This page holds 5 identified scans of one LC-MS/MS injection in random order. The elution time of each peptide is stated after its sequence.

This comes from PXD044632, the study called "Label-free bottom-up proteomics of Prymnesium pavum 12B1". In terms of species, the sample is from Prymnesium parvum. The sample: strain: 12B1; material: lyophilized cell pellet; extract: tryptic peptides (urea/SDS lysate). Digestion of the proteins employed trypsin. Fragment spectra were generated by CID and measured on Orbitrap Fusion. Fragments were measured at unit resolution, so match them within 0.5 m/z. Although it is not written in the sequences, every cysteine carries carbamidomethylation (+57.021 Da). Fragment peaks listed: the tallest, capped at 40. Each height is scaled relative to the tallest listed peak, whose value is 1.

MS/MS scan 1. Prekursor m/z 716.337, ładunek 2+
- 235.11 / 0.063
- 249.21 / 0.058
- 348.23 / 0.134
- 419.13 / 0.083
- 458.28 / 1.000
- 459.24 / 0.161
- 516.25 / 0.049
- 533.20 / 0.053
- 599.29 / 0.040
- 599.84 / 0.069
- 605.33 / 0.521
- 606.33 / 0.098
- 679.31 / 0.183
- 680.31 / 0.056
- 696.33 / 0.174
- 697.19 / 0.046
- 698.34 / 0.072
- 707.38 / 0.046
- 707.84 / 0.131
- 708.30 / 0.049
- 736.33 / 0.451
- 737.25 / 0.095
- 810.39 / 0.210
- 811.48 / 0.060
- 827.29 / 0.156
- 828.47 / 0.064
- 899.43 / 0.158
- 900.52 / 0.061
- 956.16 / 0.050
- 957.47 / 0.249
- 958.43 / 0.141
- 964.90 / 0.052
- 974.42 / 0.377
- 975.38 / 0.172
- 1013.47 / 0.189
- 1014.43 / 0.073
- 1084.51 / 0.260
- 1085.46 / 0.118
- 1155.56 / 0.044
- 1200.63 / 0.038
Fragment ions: b2 at 235.11 | b3 at 348.23 | b4 at 419.13 | y4 at 458.28 | y4 iso1 at 459.24 | b5-NH3 at 516.25 | b5 at 533.20 | y10++ at 599.29 | y5 at 605.33 | y5 iso1 at 606.33 | b6-NH3 at 679.31 | b6-NH3 iso1 at 680.31 | b6 at 696.33 | b6 iso1 at 697.19 | p-H2O++ at 707.38 | y6 at 736.33 | y6 iso1 at 737.25 | b7-NH3 at 810.39 | b7-NH3 iso1 at 811.48 | b7 at 827.29 | b7 iso1 at 828.47 | y7 at 899.43 | y7 iso1 at 900.52 | b8-NH3 at 957.47 | b8-NH3 iso1 at 958.43 | b8 at 974.42 | b8 iso1 at 975.38 | y8 at 1013.47 | y8 iso1 at 1014.43 | y9 at 1084.51 | y9 iso1 at 1085.46 | b10 at 1200.63
Candidate: AYIANYMFPEGR, high, 99%
Elution time: 89.4 minutes

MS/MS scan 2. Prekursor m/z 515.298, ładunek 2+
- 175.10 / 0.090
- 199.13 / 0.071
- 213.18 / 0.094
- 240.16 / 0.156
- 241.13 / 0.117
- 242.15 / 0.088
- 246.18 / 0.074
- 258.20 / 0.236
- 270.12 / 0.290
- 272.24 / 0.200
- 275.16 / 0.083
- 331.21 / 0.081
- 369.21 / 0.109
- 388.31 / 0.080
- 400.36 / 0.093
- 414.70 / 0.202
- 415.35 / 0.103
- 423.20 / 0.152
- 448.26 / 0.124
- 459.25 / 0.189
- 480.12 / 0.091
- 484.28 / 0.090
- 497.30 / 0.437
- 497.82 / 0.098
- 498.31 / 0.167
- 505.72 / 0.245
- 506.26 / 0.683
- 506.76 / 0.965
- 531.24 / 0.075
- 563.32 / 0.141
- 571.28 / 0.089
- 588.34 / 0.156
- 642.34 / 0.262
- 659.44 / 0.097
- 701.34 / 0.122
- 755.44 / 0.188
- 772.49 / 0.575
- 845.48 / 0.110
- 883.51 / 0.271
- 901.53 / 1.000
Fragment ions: b2-H2O at 240.16 | b2 at 258.20 | y2 at 275.16 | y3 at 388.31 | y4 at 459.25 | p-H2O++ at 506.76 | b5 at 571.28 | y5 at 588.34 | b6 at 642.34 | y6 at 701.34 | b7 at 755.44 | y7 at 772.49 | b8 at 883.51 | y8 at 901.53
Candidate: KEALEALQK, high, 99%
Elution time: 27.6 minutes

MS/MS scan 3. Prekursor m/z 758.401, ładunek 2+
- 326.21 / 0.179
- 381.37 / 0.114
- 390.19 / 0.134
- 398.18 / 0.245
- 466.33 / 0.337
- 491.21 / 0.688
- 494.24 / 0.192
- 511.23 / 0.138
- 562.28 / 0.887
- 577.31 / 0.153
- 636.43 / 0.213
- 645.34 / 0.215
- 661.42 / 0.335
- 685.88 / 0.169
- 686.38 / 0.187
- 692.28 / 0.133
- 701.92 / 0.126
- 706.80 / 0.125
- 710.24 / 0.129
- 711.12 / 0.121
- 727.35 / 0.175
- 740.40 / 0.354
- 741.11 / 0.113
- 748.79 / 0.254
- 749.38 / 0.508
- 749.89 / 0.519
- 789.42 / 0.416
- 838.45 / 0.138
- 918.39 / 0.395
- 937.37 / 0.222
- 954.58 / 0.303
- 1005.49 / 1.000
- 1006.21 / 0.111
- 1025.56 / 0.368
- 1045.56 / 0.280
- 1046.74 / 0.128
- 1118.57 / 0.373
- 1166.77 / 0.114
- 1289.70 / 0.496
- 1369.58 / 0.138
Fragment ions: y3 at 390.19 | b4 at 398.18 | y4 at 491.21 | b5-NH3 or y9-H2O++ at 494.24 | b5 at 511.23 | y5 at 562.28 | y12-H2O++ at 636.43 | y12++ at 645.34 | y6 at 661.42 | y13++ at 701.92 | b7 at 727.35 | p-H2O++ at 749.38 | y7 at 789.42 | b8-NH3 at 838.45 | y8 at 918.39 | b9 at 954.58 | y9 at 1005.49 | b10 at 1025.56 | y10 at 1118.57 | y12 at 1289.70 | b13 at 1369.58
Candidate: LLGNLSEQVATNEK, high, 99%
Elution time: 68.1 minutes

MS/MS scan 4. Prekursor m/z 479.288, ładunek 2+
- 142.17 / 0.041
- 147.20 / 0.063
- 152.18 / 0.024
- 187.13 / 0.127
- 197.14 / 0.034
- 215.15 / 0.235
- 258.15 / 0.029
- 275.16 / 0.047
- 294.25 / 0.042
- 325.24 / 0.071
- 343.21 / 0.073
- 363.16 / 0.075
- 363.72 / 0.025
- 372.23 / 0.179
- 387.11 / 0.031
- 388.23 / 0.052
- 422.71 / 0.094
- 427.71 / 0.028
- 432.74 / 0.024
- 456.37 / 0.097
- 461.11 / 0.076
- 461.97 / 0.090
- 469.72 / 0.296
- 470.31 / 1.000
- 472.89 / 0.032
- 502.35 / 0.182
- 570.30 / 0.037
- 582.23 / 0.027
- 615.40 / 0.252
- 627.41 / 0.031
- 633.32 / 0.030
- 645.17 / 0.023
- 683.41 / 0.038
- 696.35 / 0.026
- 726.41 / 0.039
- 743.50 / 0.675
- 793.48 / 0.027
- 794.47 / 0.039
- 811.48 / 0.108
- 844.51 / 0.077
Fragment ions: y1 at 147.20 | a2 at 187.13 | b2-H2O at 197.14 | b2 at 215.15 | y2-NH3 at 258.15 | y2 at 275.16 | b3-H2O at 325.24 | b3 at 343.21 | y6++ at 372.23 | y3 at 388.23 | y7++ at 422.71 | b4 at 456.37 | p-H2O++ at 470.31 | y4 at 502.35 | b5 at 570.30 | y5 at 615.40 | b6 at 683.41 | y6-NH3 at 726.41 | y6 at 743.50 | b7-H2O at 793.48 | b7-NH3 at 794.47 | b7 at 811.48 | y7 at 844.51
Candidate: LTQLNIQK, high, 98%
Elution time: 43.4 minutes

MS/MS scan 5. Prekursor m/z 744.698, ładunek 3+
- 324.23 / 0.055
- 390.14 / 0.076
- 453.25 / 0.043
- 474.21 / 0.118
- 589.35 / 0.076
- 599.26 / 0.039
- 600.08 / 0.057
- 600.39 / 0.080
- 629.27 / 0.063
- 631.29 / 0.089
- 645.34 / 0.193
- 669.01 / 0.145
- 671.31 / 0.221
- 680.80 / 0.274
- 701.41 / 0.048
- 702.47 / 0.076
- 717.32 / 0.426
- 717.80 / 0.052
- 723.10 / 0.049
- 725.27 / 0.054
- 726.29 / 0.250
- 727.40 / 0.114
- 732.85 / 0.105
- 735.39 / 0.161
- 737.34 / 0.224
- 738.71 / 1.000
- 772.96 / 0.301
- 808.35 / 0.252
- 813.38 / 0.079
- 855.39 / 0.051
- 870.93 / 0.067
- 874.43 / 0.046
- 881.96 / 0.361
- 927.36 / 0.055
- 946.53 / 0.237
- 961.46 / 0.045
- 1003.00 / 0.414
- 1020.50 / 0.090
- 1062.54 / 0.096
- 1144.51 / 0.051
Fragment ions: b3-NH3 at 324.23 | b4-NH3 at 453.25 | y4 at 474.21 | y5 at 589.35 | b5-NH3 at 600.39 | y12++ at 645.34 | y19+++ at 669.01 | b6-NH3 at 671.31 | y13++ at 680.80 | y14++ at 737.34 | p-H2O+++ at 738.71 | y15++ at 772.96 | y16++ at 808.35 | b8-NH3 at 855.39 | b17-H2O++ at 870.93 | y17++ at 881.96 | y8 at 946.53 | y19++ at 1003.00 | b20-H2O++ at 1020.50 | b11 at 1144.51
Candidate: QVLEM[Oxidation]AALASNAANKDDAIDR, high, 99%
Elution time: 66.5 minutes